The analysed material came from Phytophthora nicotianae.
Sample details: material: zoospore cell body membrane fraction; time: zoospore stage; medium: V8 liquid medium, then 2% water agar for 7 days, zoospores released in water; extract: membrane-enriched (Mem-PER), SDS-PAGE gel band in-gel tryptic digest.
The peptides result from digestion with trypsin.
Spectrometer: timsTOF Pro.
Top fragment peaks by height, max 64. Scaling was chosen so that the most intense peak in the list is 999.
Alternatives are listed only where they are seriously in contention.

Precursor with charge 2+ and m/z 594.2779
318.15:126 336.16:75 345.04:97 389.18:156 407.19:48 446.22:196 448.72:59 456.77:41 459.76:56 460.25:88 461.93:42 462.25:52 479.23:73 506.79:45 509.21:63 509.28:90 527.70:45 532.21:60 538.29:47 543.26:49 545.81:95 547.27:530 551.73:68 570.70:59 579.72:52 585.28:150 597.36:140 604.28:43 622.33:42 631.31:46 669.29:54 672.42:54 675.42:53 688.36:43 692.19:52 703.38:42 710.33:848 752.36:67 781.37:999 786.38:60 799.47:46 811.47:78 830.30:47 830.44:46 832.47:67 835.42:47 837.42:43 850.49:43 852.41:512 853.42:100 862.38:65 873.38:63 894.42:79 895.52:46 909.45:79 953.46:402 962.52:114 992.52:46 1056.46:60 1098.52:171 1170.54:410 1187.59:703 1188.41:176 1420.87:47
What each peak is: 446.22 [y3 +PC[Carbamidomethyl]R[Methyl]], 547.27 [y4 +T], 710.33 [y5 +Y], 781.37 [y6 +A], 852.41 [y7 +A], 953.46 [y8 +T], 336.16 [b3 +AYT], 407.19 [b4 +A], 1098.52 [y9-H2O], 318.15 [b3-H2O], 389.18 [b4-H2O], 585.28 [prec-H2O^2+]
Possible sequences:
1) AYTAAYTPC[Carbamidomethyl]R[Methyl] 0.90
Mods: carbamidomethylation on C9 and methylation on R10
Elemental formula: C52H78N14O16S
Monoisotopic mass: 1186.5441 Da
Error: -2.4 ppm
Backbone bonds with an ion: 6 of 9
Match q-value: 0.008
Measured neutral mass: 1186.541 Da
Order not shown by the fragments: A1-Y2, P8-R10